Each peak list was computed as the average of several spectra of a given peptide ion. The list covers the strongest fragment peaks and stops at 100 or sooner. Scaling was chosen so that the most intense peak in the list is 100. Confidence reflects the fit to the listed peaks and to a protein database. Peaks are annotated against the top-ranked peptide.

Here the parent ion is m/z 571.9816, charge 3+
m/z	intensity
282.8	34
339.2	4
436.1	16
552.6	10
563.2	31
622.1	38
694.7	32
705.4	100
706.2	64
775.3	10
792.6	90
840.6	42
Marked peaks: y2++ 282.8, b4 792.6, b4-NH3 775.3
Sequence: [iTRAQ8plex]-C[Carbamidomethyl]EVVDGGELK[iTRAQ8plex] (60%)

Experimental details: Species of origin: Arabidopsis thaliana. The fragmentation method was CID. Fragments were measured at unit resolution, so match them within 0.5 m/z.